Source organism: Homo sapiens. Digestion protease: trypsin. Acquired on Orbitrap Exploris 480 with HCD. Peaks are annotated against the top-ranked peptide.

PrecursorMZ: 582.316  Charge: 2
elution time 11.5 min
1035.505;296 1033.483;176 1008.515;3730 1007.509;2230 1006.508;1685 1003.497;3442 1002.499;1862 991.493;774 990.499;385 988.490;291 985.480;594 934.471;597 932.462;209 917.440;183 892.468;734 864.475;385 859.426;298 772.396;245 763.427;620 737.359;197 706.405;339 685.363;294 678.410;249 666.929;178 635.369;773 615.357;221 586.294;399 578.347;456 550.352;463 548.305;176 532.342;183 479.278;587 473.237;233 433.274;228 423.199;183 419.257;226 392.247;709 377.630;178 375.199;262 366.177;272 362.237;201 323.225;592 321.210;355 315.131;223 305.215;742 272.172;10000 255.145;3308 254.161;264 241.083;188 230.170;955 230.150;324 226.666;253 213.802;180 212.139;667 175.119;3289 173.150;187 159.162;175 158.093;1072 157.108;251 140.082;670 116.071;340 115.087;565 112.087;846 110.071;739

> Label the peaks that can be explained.
175.119 is y1 +R, 272.172 is y2 +P, 586.294 is y6, 685.363 is y7 +V, 772.396 is y8 +S, 392.247 is b1 +(+304.21)-S, 479.278 is b2 +S, 578.347 is b3 +V, 635.369 is b4 +G, 706.405 is b5 +A, 763.427 is b6 +G, 892.468 is b7 +E, 157.108 is y1-H2O, 158.093 is y1-NH3, 254.161 is y2-H2O, 255.145 is y2-NH3, 550.352 is a3, 678.410 is a5, 864.475 is a7, 315.131 is internal GAGE, 112.087 is immonium R-NH3, 305.215 is whole tag

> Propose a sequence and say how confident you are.
(+304.21)-SSVGAGEPR - 99%

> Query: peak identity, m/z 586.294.
That peak, m/z 586.294, is y6: the last 6 residues (GAGEPR), charge 1+.

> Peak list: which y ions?
y1, y2, y6, y7 and y8.